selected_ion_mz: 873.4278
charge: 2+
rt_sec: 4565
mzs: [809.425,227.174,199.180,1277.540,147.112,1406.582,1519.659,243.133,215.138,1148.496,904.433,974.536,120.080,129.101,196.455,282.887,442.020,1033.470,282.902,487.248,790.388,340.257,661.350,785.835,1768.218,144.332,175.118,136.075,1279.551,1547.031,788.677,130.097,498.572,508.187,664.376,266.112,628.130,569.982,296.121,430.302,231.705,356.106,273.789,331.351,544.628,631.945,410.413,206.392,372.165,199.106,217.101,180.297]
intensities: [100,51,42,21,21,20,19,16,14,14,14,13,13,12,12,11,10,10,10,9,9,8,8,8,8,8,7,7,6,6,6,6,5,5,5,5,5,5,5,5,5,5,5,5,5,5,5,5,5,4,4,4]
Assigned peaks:
147.112 → y_1
661.350 → y_6
790.388 → y_7
904.433 → y_8
1033.470 → y_9
1148.496 → y_10
1277.540 → y_11
1406.582 → y_12
1519.659 → y_13
227.174 → b_2
340.257 → b_3
129.101 → y_1-H2O
199.180 → a_2
Match: LLLEEDENEESNAIK, probability 99%
Theoretical neutral mass: 1744.8367 Da
Mass error: +2.5 ppm
Intensity explained: 40%
Species: Sparus aurata

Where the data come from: Species sampled: Sparus aurata. Conditions of this sample: material: skin mucus; treatment: hypoxia. The digest was prepared with trypsin. MS/MS acquired on Q Exactive.